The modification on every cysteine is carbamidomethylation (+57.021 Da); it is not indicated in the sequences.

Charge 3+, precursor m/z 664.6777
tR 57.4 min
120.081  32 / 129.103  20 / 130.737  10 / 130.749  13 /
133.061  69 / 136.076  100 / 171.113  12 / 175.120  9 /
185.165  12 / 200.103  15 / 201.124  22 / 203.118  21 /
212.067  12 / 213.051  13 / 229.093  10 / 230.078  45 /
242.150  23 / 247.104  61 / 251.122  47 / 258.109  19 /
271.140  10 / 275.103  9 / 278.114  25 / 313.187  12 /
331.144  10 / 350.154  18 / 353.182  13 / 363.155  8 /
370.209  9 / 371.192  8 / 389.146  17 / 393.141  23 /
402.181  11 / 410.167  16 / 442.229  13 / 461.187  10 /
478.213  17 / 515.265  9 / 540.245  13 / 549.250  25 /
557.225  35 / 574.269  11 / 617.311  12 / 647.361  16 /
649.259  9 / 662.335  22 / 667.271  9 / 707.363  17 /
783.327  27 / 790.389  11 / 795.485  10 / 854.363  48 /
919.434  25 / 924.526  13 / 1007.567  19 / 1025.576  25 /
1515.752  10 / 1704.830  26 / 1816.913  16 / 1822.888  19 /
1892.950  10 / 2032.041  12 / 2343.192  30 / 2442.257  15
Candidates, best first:
* VAVARAGGIETIANEYSDR, 0.99
Modified residues: none | Formula: C84H138N26O30 | Theoretical neutral mass: 1991.0072 Da | Precursor error: +2.0 ppm | Backbone bonds with an ion: 9 of 18 | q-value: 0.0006 | Taxon: Homo sapiens | Order not fixed by the main ion series: V3-I9, N14-E15, Y16-D18
Peak assignments: 136.076 Y immonium, 854.363 y(7), 783.327 y(6), 1704.830 y(16)-18, 1025.576 b(11), 242.150 internal AVA, 1007.567 b(11)-18, 924.526 b(10), 540.245 y(4), 171.113 b(2), 1892.950 y(18), 795.485 b(9), 175.120 y(1)

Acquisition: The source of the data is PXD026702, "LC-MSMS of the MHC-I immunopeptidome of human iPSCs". The sample was taken from Homo sapiens. Sample conditions: strain: Fibro-iPSC; material: cells; treatment: untreated; extract: MHC class I immunoprecipitation (W6/32). Keep in mind that nobody digested this sample with a protease before measuring it. Run on Q Exactive HF.